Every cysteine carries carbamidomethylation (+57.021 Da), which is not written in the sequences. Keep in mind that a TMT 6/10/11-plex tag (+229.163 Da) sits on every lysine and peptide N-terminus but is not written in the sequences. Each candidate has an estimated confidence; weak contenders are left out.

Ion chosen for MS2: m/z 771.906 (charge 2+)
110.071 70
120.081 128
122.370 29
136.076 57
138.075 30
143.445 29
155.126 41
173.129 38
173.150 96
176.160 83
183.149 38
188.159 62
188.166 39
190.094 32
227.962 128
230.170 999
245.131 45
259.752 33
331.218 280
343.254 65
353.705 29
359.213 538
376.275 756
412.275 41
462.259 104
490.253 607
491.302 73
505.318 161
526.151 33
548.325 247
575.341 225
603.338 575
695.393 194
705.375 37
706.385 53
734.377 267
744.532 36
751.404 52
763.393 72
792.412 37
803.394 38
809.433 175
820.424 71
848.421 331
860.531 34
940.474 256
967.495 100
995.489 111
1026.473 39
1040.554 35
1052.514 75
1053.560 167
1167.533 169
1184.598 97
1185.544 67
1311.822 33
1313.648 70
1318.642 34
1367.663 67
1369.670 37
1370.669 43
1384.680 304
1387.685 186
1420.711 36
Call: EMLMNFGDK
Conf.: 99%
Explained intensity: 75% | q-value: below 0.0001 | Precursor neutral mass: 1541.797 Da | Order taken from the database: none
Peak identities: 120.081 [immonium F], 230.170 [intact tag], 245.131 [internal ML], 331.218 [a1], 359.213 [b1], 376.275 [y1], 462.259 [a2], 490.253 [b2], 491.302 [y2], 548.325 [y3], 575.341 [a3], 603.338 [b3], 695.393 [y4], 706.385 [a4], 734.377 [b4], 763.393 [prec-NH3++], 792.412 [y5-NH3], 809.433 [y5], 820.424 [a5], 848.421 [b5], 940.474 [y6], 967.495 [a6], 995.489 [b6], 1052.514 [b7], 1053.560 [y7], 1167.533 [b8], 1184.598 [y8]

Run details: Sample source (organism): Drosophila melanogaster. The sample: material: embryos; time: 18-24 h after egg laying; extract: anti-HA immunoprecipitation; mixed conditions: BRWD3-HA IP and Oregon-R control IP, 3 replicates each. Protease: trypsin. The instrument in this experiment was Orbitrap Fusion; ions were fragmented by HCD.